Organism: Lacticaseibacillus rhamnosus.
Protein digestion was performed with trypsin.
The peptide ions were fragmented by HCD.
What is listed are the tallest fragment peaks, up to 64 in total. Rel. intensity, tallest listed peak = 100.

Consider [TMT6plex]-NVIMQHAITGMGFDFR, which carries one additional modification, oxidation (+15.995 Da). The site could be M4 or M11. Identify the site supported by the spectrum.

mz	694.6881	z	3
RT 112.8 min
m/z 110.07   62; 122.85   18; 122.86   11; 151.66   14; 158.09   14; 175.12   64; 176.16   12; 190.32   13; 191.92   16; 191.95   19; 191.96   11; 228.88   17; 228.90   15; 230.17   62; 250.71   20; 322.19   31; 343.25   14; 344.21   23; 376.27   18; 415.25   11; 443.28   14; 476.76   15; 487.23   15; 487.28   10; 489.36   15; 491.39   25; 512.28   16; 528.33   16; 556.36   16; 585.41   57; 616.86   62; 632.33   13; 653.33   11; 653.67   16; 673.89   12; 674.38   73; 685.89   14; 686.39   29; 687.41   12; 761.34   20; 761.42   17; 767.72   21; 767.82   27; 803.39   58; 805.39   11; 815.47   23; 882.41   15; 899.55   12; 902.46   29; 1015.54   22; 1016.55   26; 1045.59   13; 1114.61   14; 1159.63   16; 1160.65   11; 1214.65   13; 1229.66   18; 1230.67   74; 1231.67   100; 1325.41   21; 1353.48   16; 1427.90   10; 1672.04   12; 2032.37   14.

So it is M11: [TMT6plex]-NVIMQHAITGM[Oxidation]GFDFR. M11, not M4, is consistent with b6(2+) at 476.76, b7(2+) at 512.28 and b5 at 815.47.

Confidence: confident, 99%
What each peak is:
175.12	y1
230.17	tag ion
110.07	imm H
322.19	y2
344.21	b1
815.47	b5
556.36	b3
512.28	b7(2+)
476.76	b6(2+)
882.41	y8-CH4SO
443.28	b2
158.09	y1-NH3
687.41	b4